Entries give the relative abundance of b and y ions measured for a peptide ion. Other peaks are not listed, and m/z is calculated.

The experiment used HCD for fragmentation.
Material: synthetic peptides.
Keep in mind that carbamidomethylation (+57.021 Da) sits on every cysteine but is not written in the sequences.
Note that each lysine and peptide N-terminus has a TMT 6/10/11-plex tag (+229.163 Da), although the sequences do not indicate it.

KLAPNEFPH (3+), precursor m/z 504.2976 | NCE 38
'156.077' '54' y1
'253.130' '42' y2
'294.218' '9' b1^2+
'350.760' '15' b2^2+
'386.278' '60' b3^2+
'400.198' '1' y3
'434.805' '3' b4^2+
'491.826' '71' b5^2+
'556.347' '100' b6^2+
'587.428' '5' b1
'629.882' '11' b7^2+
'700.512' '4' b2
'771.549' '7' b3
'982.645' '2' b5
'1111.688' '2' b6

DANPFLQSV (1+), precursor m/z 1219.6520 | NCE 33
'333.177' '3' y3
'345.197' '26' b1
'416.234' '26' b2
'446.261' '2' y4
'530.277' '100' b3
'627.330' '27' b4
'690.382' '14' y6
'774.398' '69' b5
'887.482' '54' b6
'1015.541' '35' b7
'1102.573' '10' b8

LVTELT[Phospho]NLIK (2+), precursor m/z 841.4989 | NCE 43
'343.254' '100' b1
'376.276' '81' y1
'442.323' '53' b2
'489.360' '34' y2
'543.370' '28' b3
'602.444' '13' y3
'672.413' '47' b4
'716.487' '12' y4
'785.497' '12' b5

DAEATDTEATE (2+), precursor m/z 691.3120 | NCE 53
'148.060' '3' y1
'345.197' '67' b1
'416.234' '50' b2
'545.277' '100' b3
'616.314' '31' b4
'717.362' '5' b5
'832.389' '15' b6
'933.436' '2' b7

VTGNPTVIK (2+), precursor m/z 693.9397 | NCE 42
'329.239' '81' b1
'376.276' '100' y1
'393.768' '2' y5^2+
'430.286' '30' b2
'487.308' '31' b3
'489.360' '60' y2
'588.428' '22' y3
'601.351' '73' b4
'689.476' '8' y4
'698.403' '6' b5
'786.529' '48' y5
'799.451' '24' b6
'898.520' '17' b7
'900.572' '4' y6
'957.593' '6' y7
'1011.604' '7' b8
'1058.641' '11' y8

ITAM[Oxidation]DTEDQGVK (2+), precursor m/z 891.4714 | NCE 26
'343.254' '67' b1
'376.276' '50' y1
'444.302' '17' b2
'515.339' '17' b3
'532.366' '17' y3
'660.424' '100' y4
'775.451' '17' y5
'777.401' '50' b5
'1005.541' '67' y7
'1122.519' '67' b8
'1406.667' '17' b11
'1439.689' '33' y11

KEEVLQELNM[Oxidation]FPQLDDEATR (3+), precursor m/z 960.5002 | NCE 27
'175.119' '6' y1
'276.167' '3' y2
'347.204' '6' y3
'358.739' '1' b2^2+
'423.260' '5' b3^2+
'472.794' '7' b4^2+
'476.246' '14' y4
'522.751' '18' y9^2+
'529.337' '16' b5^2+
'587.428' '1' b1
'591.273' '14' y5
'593.366' '26' b6^2+
'596.286' '9' y10^2+
'657.887' '58' b7^2+
'669.803' '4' y11^2+
'706.300' '14' y6
'714.429' '58' b8^2+
'726.825' '8' y12^2+
'771.451' '57' b9^2+
'783.367' '4' y13^2+
'819.384' '9' y7
'844.968' '80' b10^2+
'847.888' '2' y14^2+
'911.917' '2' y15^2+
'918.503' '83' b11^2+
'944.582' '4' b4
'947.443' '6' y8
'967.029' '2' b12^2+
'1031.058' '6' b13^2+
'1044.496' '100' y9
'1057.666' '6' b5
'1087.600' '7' b14^2+
'1145.114' '7' b15^2+
'1185.724' '6' b6
'1191.564' '26' y10
'1202.627' '6' b16^2+
'1267.148' '3' b17^2+
'1314.767' '7' b7
'1338.599' '8' y11
'1353.191' '2' b19^2+
'1427.851' '5' b8
'1452.642' '9' y12
'1565.726' '2' y13